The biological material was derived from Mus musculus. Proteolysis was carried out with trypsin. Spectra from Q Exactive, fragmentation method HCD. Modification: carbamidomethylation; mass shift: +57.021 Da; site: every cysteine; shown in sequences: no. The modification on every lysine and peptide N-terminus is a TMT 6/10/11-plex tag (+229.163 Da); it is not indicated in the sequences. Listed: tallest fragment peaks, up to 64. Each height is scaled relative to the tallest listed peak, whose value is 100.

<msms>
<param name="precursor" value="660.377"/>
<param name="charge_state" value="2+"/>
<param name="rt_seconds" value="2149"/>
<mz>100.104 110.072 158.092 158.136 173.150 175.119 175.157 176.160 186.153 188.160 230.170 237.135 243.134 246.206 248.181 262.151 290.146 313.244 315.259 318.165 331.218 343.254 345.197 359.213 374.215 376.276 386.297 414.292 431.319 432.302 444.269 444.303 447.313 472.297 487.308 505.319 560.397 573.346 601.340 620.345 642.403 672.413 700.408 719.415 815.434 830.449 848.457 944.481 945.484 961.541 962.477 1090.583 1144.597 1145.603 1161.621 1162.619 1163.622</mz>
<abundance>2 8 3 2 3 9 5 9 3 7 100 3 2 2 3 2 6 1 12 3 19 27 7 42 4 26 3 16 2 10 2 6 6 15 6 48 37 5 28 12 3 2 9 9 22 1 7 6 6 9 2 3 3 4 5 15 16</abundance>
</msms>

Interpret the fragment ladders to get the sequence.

The precursor, m/z 660.377 with charge state 2+, has neutral mass 1318.739 Da.

y series (read from the C-terminus; start 19.018, water plus a proton):
y1 376.276: +357.258 = K(+229.16)
y2 505.319: +129.043 = E
y3 620.345: +115.026 = D
y4 719.415: +99.070 = V
y5 848.457: +129.042 = E
y6 961.541: +113.084 = L/I
Delta (MH+ - last y): 358.21 = E with the terminal +229.16

We read the b series from the N-terminus, starting from a proton (1.007):
b1 359.213: +358.206 = E with the terminal +229.16
b2 472.297: +113.084 = L/I
b3 601.340: +129.043 = E
b4 700.408: +99.068 = V
b5 815.434: +115.026 = D
b6 944.481: +129.047 = E
End of the b ladder to MH+ - H2O: 357.26 = K(+229.16)

Record: peptide EIEVDEK, matched; mass 1318.739 Da, calculated. Caveat: nothing in these steps tells L from I.

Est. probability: 0.99
Peak assignments: intact tag 230.17, int. IE 243.13, a1 331.22, b1 359.21, y1 376.28, a2 444.30, b2 472.30, y2-H2O 487.31, y2 505.32, a3 573.35, b3 601.34, y3 620.35, a4 672.41, b4 700.41, y4 719.42, b5 815.43, y5-H2O 830.45, y5 848.46, b6 944.48, b6 M+1 945.48, y6 961.54